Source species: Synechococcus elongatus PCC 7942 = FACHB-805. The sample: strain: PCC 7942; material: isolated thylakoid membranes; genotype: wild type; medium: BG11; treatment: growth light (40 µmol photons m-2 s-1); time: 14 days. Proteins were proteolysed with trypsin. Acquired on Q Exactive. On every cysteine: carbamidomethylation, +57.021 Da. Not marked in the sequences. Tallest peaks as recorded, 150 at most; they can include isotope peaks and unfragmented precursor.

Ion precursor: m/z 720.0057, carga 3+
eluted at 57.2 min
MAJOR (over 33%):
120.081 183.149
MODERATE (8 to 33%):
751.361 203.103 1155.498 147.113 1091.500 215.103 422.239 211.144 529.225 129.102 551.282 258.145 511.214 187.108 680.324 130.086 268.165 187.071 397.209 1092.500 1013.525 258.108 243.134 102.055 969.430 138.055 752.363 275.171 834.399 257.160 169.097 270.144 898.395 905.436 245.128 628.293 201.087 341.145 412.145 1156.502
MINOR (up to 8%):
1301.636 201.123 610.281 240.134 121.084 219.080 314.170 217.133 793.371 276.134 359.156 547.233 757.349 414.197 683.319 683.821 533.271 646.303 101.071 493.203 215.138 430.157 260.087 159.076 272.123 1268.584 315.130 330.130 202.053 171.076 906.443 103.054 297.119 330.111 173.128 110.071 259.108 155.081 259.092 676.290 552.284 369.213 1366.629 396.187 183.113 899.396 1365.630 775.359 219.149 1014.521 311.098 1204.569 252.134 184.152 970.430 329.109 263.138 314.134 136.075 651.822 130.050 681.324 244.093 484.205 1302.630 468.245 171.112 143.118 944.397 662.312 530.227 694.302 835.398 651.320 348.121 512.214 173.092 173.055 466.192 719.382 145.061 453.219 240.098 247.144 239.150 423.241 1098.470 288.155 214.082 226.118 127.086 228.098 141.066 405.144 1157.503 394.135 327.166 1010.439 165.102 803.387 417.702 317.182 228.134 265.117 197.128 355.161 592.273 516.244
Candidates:
* VDGSSTVFPIGEAM(+15.99)AEEFQK 99%
Modifications: oxidation on M14
Elemental formula: C94H144N22O34S
Mass error: +0.8 ppm
Intensity explained: 73%
Protein match: Phosphate-binding protein (Synpcc7942_2444, Q31KE5)
Organism: Synechococcus elongatus
What each peak is:
120.081	imm. F
183.149	int. PI-CO
751.361	y6
1155.498	y10
147.113	y1
1091.500	y10-CH4SO
215.103	b2
422.239	y3
211.144	int. PI
529.225	b6-H2O
129.102	y1-H2O
551.282	y4
258.145	y2-NH3
187.108	a2
680.324	y5
130.086	y1-NH3
268.165	int. PIG
187.071	int. GE
397.209	int. PIGE
1092.500	y10-CH4SO M+1
258.108	int. GEA
102.055	imm. E
969.430	y8
752.363	y6 M+1
275.171	y2
834.399	y7-CH4SO
257.160	y2-H2O
270.144	int. STV-H2O
898.395	y7
905.436	y8-CH4SO
245.128	int. FP
628.293	b7-H2O
201.087	int. EA
341.145	b4-H2O
1156.502	y10 M+1
1301.636	y12-CH4SO
201.123	int. TV
121.084	imm. F M+1
219.080	int. AM(+15.99)
217.133	int. FP-CO
793.371	b8
276.134	int. FQ
359.156	b4
547.233	b6
683.319	y12++
683.821	y12++ M+1
533.271	y4-H2O
646.303	b7
101.071	imm. Q
260.087	int. DGS
159.076	int. GE-CO
272.123	b3
1268.584	y11
330.130	int. AEE
906.443	y8-CH4SO M+1
330.111	int. EAM(+15.99)-H2O
173.128	int. TV-CO
259.092	int. EE
552.284	y4 M+1
1366.629	y12 M+1
183.113	int. TV-H2O
899.396	y7 M+1
1365.630	y12
775.359	b8-H2O
219.149	int. VF-CO
184.152	int. PI-CO M+1
970.430	y8 M+1
651.822	y12-CH4SO++ M+1
681.324	y5 M+1
1302.630	y12-CH4SO M+1
468.245	int. PIGEA
171.112	int. IG
143.118	int. IG-CO
662.312	y5-H2O
530.227	b6-H2O M+1
835.398	y7-CH4SO M+1
651.320	y12-CH4SO++
348.121	int. EAM(+15.99)
173.092	int. EA-CO
173.055	int. DG
145.061	int. GS
240.098	int. GEA-H2O
247.144	int. VF
423.241	y3 M+1
1098.470	y9
288.155	int. STV
405.144	int. GEAM(+15.99)
1157.503	y10 M+2